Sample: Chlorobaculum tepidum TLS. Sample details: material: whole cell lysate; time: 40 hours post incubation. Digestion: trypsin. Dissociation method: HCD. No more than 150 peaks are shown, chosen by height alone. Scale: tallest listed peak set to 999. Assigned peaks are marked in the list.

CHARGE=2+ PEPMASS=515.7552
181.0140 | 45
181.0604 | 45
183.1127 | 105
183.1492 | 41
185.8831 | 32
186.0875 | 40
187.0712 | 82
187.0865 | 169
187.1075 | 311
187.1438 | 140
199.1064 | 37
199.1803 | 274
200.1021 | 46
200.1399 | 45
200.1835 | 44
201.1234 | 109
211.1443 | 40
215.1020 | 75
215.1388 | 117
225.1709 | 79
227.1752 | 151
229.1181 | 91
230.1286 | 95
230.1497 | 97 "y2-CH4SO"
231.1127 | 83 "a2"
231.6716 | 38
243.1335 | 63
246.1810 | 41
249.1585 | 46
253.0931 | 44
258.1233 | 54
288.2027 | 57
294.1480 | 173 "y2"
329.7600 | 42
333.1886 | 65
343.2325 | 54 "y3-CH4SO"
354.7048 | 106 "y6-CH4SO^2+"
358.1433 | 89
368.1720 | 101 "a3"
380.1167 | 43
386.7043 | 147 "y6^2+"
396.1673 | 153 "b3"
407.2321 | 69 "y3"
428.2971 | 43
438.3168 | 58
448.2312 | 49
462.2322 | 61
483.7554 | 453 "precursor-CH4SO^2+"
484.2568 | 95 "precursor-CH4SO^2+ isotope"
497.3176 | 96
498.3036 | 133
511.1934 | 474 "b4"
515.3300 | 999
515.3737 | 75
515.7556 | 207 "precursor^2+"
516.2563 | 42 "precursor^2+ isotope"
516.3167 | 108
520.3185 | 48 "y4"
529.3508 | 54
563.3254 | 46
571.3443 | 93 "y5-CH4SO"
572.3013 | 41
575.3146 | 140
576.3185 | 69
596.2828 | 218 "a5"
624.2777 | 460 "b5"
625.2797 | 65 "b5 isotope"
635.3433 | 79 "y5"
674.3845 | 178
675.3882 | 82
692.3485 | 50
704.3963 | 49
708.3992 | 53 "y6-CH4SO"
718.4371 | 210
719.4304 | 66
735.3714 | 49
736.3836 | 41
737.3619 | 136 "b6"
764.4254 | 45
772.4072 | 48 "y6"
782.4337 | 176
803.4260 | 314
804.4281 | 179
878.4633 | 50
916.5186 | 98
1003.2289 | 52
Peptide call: [-17.0265]-QFHDILM[+15.9949]K 99%
PTMs: cyclisation to pyroglutamate on the N-terminus and oxidation on M7 | Calculated monoisotopic mass: 1029.4954 Da | Bonds covered: 5 of 7 | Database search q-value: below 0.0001 | Neutral mass: 1029.496 Da